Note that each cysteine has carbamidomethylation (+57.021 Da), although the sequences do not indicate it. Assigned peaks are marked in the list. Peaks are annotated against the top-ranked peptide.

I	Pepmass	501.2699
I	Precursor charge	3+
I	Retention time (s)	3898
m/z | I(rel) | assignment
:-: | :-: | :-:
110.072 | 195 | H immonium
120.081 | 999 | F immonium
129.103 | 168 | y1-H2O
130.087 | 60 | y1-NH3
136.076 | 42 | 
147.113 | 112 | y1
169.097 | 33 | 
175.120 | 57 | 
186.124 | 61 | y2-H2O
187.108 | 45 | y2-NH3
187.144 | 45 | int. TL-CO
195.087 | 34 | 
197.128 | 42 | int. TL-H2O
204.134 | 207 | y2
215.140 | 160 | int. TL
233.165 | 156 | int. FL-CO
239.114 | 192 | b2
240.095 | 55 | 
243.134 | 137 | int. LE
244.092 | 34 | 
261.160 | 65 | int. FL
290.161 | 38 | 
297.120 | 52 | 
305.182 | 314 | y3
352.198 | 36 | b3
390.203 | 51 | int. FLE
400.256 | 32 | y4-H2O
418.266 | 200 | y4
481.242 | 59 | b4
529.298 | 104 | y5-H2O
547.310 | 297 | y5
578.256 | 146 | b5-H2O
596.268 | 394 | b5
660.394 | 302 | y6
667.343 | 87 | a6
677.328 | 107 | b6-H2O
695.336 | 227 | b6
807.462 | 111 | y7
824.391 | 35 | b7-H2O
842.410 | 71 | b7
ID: HTLEDVFLELTGK (confidence 99%)
Modifications: none
Molecular formula: C68H108N16O22
Precursor error: +3.6 ppm
Intensity explained: 94%
Bonds covered: 11 of 12
Precursor neutral mass: 1500.788 Da

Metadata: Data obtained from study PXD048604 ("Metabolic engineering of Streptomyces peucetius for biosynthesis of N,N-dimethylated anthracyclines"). The sample was prepared from Streptomyces peucetius subsp. caesius. The protein sample was treated with trypsin for digestion. Setup: Q Exactive HF, HCD.